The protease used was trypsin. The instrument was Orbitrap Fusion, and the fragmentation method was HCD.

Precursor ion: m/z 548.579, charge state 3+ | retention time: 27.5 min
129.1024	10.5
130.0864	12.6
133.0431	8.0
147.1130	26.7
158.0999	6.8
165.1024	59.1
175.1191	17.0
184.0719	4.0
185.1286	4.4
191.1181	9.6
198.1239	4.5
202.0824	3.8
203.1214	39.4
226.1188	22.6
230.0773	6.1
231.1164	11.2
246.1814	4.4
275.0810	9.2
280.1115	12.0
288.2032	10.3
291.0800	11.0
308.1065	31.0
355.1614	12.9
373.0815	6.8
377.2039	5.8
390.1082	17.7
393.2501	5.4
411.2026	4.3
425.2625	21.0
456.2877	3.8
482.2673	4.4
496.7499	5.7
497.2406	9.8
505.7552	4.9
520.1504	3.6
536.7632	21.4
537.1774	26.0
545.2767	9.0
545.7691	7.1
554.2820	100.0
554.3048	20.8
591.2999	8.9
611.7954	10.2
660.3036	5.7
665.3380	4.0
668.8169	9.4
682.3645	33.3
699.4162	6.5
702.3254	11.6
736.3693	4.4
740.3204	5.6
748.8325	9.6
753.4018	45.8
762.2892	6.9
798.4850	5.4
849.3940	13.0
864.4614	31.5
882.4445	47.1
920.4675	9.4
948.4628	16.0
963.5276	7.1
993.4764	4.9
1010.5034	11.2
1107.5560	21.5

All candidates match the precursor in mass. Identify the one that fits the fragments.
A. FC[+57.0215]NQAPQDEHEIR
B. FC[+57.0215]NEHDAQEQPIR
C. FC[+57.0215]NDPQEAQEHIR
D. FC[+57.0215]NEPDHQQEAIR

Answer: C, FC[+57.0215]NDPQEAQEHIR. Number of matched b and y ions: 7 for A, 6 for B, 18 for C and 6 for D.

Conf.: 0.99
Assigned peaks: Imm-C(cam) (133.0431) | y1 (175.1191) | int PQ-CO (198.1239) | int ND-CO (202.0824) | int PQ (226.1188) | int ND (230.0773) | int C[+57.0215]N (275.0810) | a2 (280.1115) | y2 (288.2032) | b2 (308.1065) | int PQE (355.1614) | y6^2 (377.2039) | int C[+57.0215]ND (390.1082) | y3 (425.2625) | y8-H2O^2 (496.7499) | y8-NH3^2 (497.2406) | y8^2 (505.7552) | b4-NH3 (520.1504) | b4 (537.1774) | y9-H2O^2 (545.2767) | y9-NH3^2 (545.7691) | y9^2 (554.2820) | y4 (554.3048) | y10^2 (611.7954) | y11-NH3^2 (660.3036) | y5-NH3 (665.3380) | y11^2 (668.8169) | y5 (682.3645) | y6-NH3 (736.3693) | y12-NH3^2 (740.3204) | y12^2 (748.8325) | y6 (753.4018) | b6 (762.2892) | y7 (882.4445) | y8-NH3 (993.4764) | y8 (1010.5034) | y9 (1107.5560)
Probably co-isolated: MVAERDFVK, charge 2, m/z 547.79; its peaks: y1 (147.1130) | b2 (231.1164) | y2 (246.1814) | y3 (393.2501) | b6 (702.3254) | b7 (849.3940) | y7 (864.4614) | b8 (948.4628) | y8 (963.5276)